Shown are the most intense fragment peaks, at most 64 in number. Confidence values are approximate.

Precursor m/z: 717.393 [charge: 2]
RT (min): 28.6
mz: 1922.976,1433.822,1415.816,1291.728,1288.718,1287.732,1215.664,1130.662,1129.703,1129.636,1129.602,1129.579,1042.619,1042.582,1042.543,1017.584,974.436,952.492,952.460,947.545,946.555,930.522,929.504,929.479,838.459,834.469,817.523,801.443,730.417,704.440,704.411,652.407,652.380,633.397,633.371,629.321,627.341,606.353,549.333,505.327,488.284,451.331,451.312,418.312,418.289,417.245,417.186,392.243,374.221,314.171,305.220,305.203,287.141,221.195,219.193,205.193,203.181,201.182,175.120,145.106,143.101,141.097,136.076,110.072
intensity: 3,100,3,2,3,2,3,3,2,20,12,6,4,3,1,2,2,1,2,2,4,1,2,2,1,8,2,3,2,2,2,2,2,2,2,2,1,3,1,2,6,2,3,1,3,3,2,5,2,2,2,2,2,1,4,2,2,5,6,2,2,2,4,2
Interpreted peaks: [(175.120, "y1+"), (417.245, "y3+"), (488.284, "y4+"), (730.417, "y6+"), (801.443, "y7+"), (633.371, "b3+"), (704.411, "b4+"), (946.555, "b6+"), (1017.584, "b7+"), (1130.662, "b8+"), (287.141, "y2-NH3+"), (929.479, "b6-NH3+"), (1433.822, "parent+"), (305.220, "cleaved tag"), (947.545, "b6+ M+1")]
Peptide matches:
1) [+304.2054]-VNDAEIALQ[+0.9840]R (highly likely, 85%)
2) none of these (less likely, 15%)
Elemental formula: C54[13C]7H104N17[15N]O21
Calculated mass: 1432.7829 Da
Explained intensity: 48%
Residues the ladder does not order: V1-D3, E5-I6

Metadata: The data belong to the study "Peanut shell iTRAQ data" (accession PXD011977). Material from Arachis hypogaea was analysed. The sample: run type: fraction series; material: shell; extract: high-pH reversed-phase peptide fraction; itraq channels: mixed treatment conditions. The peptides result from digestion with trypsin. The spectra were recorded on TripleTOF 5600.